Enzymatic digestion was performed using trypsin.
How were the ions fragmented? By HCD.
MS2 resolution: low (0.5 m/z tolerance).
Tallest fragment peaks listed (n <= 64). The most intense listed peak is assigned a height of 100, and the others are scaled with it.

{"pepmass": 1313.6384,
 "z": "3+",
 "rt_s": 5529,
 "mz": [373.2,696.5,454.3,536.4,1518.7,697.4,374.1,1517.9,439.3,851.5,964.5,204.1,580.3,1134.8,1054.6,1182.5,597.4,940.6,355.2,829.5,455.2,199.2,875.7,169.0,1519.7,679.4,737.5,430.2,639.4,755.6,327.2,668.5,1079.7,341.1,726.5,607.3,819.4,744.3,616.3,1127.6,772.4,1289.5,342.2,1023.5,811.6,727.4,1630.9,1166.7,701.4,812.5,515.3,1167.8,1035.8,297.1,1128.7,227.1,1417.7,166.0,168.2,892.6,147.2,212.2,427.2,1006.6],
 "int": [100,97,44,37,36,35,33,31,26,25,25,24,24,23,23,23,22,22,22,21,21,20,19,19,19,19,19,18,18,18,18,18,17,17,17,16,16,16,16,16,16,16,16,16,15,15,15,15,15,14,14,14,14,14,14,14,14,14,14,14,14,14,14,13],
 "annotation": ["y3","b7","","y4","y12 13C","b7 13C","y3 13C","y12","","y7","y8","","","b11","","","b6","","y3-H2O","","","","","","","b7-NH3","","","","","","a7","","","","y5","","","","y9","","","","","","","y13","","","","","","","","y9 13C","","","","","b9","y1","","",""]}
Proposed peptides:
1) KNPSGLVPVLETSQGQLIC(cam)ESAITC(cam)EYLDEAYPEK, 90%
Mods: carbamidomethylation on C19 and carbamidomethylation on C25 | Molecular formula: C171H272N42O60S2 | Calculated mass: 3937.8965 Da | Error: -0.8 ppm | Explained intensity: 44% | Bonds covered: 13 of 34 | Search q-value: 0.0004 | Observed mass: 3937.893 Da | Residues whose order the peaks leave open: K1-L6, P8-V9, L10-E11, T12-A22, T24-E26, D29-E30, P33-E34